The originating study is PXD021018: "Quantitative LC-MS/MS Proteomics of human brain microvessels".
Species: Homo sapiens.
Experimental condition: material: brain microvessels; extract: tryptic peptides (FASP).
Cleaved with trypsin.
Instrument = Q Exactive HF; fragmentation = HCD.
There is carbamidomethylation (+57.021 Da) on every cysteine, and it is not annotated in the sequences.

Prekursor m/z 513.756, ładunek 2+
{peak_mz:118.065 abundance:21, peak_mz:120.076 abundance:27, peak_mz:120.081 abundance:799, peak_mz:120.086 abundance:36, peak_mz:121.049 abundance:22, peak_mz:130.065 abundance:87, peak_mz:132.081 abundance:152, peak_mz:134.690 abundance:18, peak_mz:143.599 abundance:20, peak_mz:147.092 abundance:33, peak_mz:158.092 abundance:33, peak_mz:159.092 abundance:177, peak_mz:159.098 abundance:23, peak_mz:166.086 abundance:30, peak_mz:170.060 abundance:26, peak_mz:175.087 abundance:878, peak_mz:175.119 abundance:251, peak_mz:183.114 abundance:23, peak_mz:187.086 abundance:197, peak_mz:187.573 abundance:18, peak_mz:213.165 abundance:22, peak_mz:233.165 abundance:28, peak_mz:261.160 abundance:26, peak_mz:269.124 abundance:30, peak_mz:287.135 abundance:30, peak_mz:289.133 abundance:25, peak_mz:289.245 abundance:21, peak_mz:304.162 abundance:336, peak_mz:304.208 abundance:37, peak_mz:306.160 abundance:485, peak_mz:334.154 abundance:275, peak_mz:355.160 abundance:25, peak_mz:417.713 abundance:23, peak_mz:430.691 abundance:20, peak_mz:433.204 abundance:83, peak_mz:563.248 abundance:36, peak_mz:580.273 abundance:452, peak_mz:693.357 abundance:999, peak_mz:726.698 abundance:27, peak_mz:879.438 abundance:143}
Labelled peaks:
y1 +R 175.12
y2 +E 304.16
y3 +E 433.20
y4 +F 580.27
y5 +L 693.36
y6 +W 879.44
b2 +FW 334.15
y1-NH3 158.09
y2-NH3 287.14
y4-NH3 563.25
a2 306.16
internal LF-CO 233.17
internal LF 261.16
Imm-F 120.08
Imm-W 159.09
Call: FWLFEER
Assignment confidence: 0.99
Modifications: none
Explained intensity: 69%
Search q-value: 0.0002
Source protein: NADH dehydrogenase [ubiquinone] iron-sulfur protein 2, mitochondrial (NDUFS2, O75306)
Position in protein: 201-207
Species: Homo sapiens
Measured neutral mass: 1025.497 Da
Cleavage: one end was not made by the enzyme
Residues the ladder does not order: none